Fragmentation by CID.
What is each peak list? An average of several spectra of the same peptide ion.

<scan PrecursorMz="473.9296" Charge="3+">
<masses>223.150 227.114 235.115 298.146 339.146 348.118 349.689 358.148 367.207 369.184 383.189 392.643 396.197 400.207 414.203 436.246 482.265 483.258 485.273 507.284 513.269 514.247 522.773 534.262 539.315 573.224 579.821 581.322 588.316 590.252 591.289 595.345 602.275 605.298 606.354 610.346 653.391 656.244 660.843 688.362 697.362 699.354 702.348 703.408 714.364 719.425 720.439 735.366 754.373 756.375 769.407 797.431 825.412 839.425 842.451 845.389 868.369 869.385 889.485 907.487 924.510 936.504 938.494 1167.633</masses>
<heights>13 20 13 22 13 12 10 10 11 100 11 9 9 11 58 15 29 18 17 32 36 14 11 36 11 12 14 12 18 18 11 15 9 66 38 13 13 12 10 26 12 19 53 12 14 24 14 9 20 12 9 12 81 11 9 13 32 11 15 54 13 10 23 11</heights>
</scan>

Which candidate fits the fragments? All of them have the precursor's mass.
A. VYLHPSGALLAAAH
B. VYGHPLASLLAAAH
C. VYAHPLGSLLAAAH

Chosen: A (VYLHPSGALLAAAH). Matched b and y ions per candidate: 13 for A, 8 for B and 8 for C.

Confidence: confident, 99%
What each peak is: 369.184 is y4, 825.412 is b8, 414.203 is internal YLH, 907.487 is y10, 513.269 is b4, 482.265 is y5, 938.494 is b9, 298.146 is y3, 227.114 is y2, 754.373 is b7, 588.316 is b12-H2O^2, 485.273 is a4, 889.485 is y10-H2O, 595.345 is y6, 697.362 is b6, 522.773 is y11^2, 539.315 is internal PSGALL, 660.843 is y13^2